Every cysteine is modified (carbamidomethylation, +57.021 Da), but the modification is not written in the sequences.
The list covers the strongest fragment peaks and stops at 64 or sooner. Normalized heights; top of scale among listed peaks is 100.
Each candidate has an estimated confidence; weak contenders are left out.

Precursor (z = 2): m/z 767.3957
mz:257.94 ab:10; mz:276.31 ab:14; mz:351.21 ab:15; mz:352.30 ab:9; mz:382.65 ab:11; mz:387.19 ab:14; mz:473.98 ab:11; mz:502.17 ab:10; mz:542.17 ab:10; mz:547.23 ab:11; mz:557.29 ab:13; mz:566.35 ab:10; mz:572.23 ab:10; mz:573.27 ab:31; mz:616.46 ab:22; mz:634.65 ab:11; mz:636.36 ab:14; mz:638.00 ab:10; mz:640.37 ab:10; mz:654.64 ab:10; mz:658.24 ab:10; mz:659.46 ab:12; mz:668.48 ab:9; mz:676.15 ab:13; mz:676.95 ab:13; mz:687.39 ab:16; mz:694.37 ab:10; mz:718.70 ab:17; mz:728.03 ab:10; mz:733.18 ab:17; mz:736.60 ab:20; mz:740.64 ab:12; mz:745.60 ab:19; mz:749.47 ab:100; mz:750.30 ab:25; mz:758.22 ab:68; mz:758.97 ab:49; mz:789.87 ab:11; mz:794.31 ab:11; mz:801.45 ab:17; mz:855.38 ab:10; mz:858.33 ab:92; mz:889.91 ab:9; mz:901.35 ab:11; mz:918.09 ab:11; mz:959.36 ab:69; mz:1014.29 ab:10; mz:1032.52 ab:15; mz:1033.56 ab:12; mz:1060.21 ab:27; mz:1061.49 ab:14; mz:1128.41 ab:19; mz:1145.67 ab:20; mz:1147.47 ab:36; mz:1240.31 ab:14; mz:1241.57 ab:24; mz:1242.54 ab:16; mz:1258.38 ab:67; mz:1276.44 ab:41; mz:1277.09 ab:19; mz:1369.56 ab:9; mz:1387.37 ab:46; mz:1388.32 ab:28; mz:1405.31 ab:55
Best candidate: KEESTTGNANLLEK [0.99]
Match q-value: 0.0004
Protein: Nucleolar protein 8 (NOL8, Q76FK4)
Position in protein: 106-119
Identified fragments:
m/z 858.33: y8
m/z 959.36: y9
m/z 758.22: parent-H2O++
m/z 1258.38: b12
m/z 1405.31: y13
m/z 1387.37: b13
m/z 1276.44: y12
m/z 1147.47: y11
m/z 573.27: b11++
m/z 1388.32: b13 isotope
m/z 1060.21: y10
m/z 616.46: y5
m/z 1128.41: b11-NH3
m/z 733.18: b7
m/z 801.45: y7
m/z 687.39: y6
m/z 1032.52: b10
m/z 387.19: b3
m/z 676.15: b6
m/z 1033.56: b10 isotope
m/z 918.09: b9
m/z 473.98: b4
m/z 547.23: a5
m/z 658.24: b6-H2O
m/z 257.94: b2
m/z 1014.29: b10-H2O
m/z 694.37: b13++ or y13-H2O++
m/z 502.17: y4
m/z 1369.56: b13-H2O

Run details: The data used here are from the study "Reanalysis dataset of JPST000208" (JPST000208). The origin of the sample is Homo sapiens. Proteolysis: trypsin. Instrument = LTQ Orbitrap Velos. Expect fragment mass errors of up to 0.5 m/z.